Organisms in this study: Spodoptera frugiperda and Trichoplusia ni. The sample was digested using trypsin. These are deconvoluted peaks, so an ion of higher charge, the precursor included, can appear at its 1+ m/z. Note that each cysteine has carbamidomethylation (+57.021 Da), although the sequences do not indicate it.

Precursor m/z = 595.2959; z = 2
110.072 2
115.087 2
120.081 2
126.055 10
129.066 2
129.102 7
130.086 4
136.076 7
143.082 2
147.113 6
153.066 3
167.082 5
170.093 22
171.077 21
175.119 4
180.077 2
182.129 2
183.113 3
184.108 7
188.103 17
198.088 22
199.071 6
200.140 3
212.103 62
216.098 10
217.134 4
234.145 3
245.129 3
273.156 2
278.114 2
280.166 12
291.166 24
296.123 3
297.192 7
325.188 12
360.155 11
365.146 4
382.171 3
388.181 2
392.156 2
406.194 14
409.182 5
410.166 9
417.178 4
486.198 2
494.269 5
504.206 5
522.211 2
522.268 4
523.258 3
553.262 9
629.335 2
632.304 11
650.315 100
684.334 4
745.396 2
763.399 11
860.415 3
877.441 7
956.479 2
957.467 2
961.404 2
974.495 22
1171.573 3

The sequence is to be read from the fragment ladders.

Neutral precursor mass: 1188.577 Da, from m/z 595.2959 at charge 2+.

Reading the y ions from the C-terminus, with water plus a proton (19.018) as the start:
y1 147.113: +128.095 = K
y2 234.145: +87.032 = S
y3 291.166: +57.021 = G
y4 406.194: +115.028 = D
y5 553.262: +147.068 = F
y6 650.315: +97.053 = P
y7 763.399: +113.084 = L/I
y8 877.441: +114.042 = N
y9 974.495: +97.054 = P
MH+ - last y ion: 215.09 = a gap that could be N + T, or Q + S

Sequence with mass gaps: {215.09}PNLPFDGSK. Mass does not tell L from I, so L stands for either.

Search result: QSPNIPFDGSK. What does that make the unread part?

The gap of 215.09 is QS, calculated 215.091.
Total: 1188.578 Da calculated, 1188.577 Da from the precursor.

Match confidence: 0.99
Explained peaks: y1 = 147.113 | y2 = 234.145 | y3 = 291.166 | y4 = 406.194 | y5 = 553.262 | y6 = 650.315 | y7 = 763.399 | y8 = 877.441 | y9 = 974.495 | b2 = 216.098 | y1-H2O = 129.102 | y1-NH3 = 130.086 | y3-H2O = 273.156 | y4-H2O = 388.181 | y6-H2O = 632.304 | y8-NH3 = 860.415 | y9-H2O = 956.479 | y9-NH3 = 957.467 | b2-H2O = 198.088 | b2-NH3 = 199.071 | b3-NH3 = 296.123 | b4-H2O = 409.182 | b4-NH3 = 410.166 | b5-H2O = 522.268 | a2 = 188.103 | int PN-CO = 184.108 | int PN = 212.103 | int PF-CO = 217.134 | int PF = 245.129 | int PNI = 325.188 | int PFD = 360.155 | int PFDG = 417.178 | int PFDGS = 504.206 | int PNIPFD = 684.334 | immonium F = 120.081